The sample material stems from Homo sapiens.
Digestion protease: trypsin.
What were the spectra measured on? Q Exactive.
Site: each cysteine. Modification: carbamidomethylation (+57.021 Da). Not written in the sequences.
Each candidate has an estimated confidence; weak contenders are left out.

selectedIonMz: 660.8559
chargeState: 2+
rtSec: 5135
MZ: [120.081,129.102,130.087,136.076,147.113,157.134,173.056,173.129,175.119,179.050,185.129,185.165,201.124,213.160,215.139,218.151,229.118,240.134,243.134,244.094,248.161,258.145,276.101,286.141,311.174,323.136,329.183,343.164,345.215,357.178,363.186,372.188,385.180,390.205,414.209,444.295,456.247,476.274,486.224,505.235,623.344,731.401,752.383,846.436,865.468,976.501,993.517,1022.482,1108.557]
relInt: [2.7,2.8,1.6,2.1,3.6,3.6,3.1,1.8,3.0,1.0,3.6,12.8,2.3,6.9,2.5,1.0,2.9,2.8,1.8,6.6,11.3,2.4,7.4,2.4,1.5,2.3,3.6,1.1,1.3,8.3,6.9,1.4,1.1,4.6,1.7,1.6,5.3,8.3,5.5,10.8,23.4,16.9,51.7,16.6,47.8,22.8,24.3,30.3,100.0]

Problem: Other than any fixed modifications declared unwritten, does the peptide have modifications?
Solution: No reportable modification.

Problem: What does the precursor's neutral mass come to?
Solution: Neutral mass = 2 × (m/z − 1.00728) = 1319.697 Da.

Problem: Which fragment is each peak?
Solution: 147.113 [y1], 248.161 [y2], 363.186 [y3], 476.274 [y4], 623.344 [y5], 752.383 [y6], 865.468 [y7], 993.517 [y8], 1108.557 [y9], 213.160 [b2], 456.247 [b4], 129.102 [y1-H2O], 130.087 [y1-NH3], 976.501 [y8-NH3], 185.165 [a2], 201.124 [LD-CO internal], 215.139 [IE-CO internal], 229.118 [LD internal], 243.134 [IE internal], 244.094 [DQ internal], 357.178 [LDQ internal], 390.205 [IEF internal], 486.224 [DQIE internal], 120.081 [imm. F]

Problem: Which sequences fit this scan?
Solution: VLDQIEFLDTK
Certainty: firm
Runners-up: none in contention

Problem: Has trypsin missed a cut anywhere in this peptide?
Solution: No.